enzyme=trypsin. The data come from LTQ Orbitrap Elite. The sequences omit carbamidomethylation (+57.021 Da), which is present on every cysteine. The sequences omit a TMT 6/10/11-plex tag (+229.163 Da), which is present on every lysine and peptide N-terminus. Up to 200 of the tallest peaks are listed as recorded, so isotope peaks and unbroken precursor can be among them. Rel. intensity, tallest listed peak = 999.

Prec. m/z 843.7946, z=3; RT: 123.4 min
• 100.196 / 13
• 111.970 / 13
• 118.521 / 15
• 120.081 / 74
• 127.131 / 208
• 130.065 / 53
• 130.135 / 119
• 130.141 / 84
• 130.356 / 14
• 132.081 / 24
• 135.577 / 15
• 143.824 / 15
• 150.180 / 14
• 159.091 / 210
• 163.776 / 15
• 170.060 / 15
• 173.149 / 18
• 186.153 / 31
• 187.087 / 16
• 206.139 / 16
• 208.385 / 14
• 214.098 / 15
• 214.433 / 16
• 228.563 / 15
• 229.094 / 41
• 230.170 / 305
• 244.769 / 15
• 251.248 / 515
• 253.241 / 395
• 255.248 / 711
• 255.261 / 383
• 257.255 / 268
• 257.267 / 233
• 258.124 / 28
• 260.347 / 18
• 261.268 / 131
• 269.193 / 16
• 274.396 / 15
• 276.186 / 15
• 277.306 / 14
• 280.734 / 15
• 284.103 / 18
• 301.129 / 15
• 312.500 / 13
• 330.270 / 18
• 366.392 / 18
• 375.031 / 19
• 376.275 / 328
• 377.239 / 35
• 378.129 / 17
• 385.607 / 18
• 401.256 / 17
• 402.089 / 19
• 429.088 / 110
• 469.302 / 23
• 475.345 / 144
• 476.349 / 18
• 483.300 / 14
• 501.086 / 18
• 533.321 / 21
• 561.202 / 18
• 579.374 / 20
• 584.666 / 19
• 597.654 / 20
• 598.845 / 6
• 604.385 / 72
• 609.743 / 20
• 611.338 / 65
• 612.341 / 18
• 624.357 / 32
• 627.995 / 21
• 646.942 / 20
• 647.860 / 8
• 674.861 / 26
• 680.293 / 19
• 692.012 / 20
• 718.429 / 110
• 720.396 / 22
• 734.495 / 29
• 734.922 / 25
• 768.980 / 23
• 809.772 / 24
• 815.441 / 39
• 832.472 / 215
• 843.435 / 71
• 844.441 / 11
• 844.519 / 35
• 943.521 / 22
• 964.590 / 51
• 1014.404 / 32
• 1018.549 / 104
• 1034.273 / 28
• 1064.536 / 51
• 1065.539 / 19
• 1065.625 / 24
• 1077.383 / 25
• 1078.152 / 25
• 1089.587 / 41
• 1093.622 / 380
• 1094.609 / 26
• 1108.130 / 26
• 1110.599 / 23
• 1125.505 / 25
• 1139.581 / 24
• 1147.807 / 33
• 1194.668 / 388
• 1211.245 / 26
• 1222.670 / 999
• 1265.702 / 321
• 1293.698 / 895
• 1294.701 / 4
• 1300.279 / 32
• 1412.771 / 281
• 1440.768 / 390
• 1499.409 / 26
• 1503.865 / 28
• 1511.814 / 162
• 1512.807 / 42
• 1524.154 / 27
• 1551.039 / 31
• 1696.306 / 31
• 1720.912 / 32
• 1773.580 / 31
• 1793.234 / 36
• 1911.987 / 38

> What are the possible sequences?
* FKTEEEAFAWNNEVK: 99%

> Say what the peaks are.
1222.67 b6, 1293.70 b7, 1440.77 b8, 1194.67 a6, 1093.62 b5, 376.28 y1, 230.17 tag ion, 832.47 y5, 159.09 imm W, 127.13 reporter ion, 1511.81 b9, 475.35 y2, 130.14 reporter ion, 718.43 y4, 1018.55 y6, 130.14 reporter ion, 120.08 imm F, 604.39 y3, 964.59 b4, 1512.81 b9 M+1, 1089.59 y7, 229.09 int NN, 815.44 y5-NH3, 377.24 b1, 734.50 b2, 258.12 int AW, 476.35 y2 M+1, 301.13 int WN, 1294.70 b7 M+1